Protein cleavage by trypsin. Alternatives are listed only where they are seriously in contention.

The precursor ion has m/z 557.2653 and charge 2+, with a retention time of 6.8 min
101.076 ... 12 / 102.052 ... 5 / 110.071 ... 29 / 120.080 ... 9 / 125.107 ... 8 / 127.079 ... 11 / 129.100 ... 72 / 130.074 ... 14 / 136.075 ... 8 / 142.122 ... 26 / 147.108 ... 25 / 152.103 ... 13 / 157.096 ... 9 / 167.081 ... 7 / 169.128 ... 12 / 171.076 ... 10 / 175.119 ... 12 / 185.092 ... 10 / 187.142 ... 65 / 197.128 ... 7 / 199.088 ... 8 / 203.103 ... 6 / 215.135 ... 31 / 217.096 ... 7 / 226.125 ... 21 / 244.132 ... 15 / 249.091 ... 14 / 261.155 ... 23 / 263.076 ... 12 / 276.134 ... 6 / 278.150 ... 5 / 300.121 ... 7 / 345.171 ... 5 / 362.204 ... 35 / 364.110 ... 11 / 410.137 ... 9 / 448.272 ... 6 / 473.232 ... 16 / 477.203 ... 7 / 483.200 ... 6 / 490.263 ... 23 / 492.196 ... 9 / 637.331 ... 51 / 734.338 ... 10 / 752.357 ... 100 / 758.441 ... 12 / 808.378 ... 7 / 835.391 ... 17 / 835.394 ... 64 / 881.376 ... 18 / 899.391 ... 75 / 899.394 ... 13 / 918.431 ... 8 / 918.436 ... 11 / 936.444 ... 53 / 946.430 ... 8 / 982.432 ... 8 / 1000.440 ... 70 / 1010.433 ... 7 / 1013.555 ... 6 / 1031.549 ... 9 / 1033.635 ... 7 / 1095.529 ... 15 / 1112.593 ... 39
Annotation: 261.155 y2 +NK, 362.204 y3 +T, 490.263 y4 +Q, 637.331 y5 +F, 752.357 y6 +D, 899.394 y7 +M[Oxidation], 1000.440 y8 +T, 477.203 b4, 244.132 y2-NH3, 473.232 y4-NH3, 835.394 y7-CH4SO, 881.376 y7-H2O, 936.444 y8-CH4SO, 982.432 y8-H2O, 197.128 b2-H2O, 187.142 a2, 410.137 int M[Oxidation]DF, 120.080 imm F
Proposed sequence: LTM[Oxidation]DFQTNK - 0.99
Modified residues: oxidation on M3
Chemical formula: C47H76N12O17S
Precursor neutral mass: 1112.516 Da
Residues the ladder does not order: N8-K9